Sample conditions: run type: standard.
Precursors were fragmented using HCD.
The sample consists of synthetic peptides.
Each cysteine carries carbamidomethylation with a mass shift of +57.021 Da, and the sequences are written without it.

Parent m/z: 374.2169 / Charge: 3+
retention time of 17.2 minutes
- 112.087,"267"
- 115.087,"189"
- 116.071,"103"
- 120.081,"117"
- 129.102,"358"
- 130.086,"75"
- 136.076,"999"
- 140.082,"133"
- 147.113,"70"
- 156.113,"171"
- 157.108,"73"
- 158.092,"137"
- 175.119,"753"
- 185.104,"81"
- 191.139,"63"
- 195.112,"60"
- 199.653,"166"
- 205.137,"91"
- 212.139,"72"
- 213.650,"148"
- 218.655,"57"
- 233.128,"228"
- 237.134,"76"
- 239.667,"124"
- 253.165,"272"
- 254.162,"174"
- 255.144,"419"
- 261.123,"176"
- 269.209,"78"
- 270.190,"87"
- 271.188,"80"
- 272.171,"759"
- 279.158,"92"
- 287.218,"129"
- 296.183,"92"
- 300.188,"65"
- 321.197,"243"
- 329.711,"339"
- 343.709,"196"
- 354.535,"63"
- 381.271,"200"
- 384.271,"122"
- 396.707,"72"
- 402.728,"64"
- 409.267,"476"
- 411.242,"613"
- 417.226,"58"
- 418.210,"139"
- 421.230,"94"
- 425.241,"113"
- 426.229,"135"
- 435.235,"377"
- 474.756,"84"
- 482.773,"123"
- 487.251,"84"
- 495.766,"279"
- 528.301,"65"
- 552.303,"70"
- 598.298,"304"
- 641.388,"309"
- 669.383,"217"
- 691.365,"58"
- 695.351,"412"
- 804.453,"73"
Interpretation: LRRPYYPR, 99%
Molecular formula: C52H81N17O11 | Intensity explained: 59% | Bond coverage: 6 of 7 | Precursor neutral mass: 1119.629 Da
Labelled peaks:
mz,ion
175.119,y1
272.171,y2
435.235,y3
598.298,y4
695.351,y5
426.229,y6^2+
270.190,b2
213.650,b3^2+
343.709,b5^2+
425.241,b6^2+
157.108,y1-18
158.092,y1-17
254.162,y2-18
255.144,y2-17
417.226,y3-18
418.210,y3-17
495.766,y7-17^2+
253.165,b2-17
409.267,b3-17
205.137,b3-17^2+
669.383,b5-17
233.128,internal PY-28
261.123,internal PY
112.087,immonium R-17
136.076,immonium Y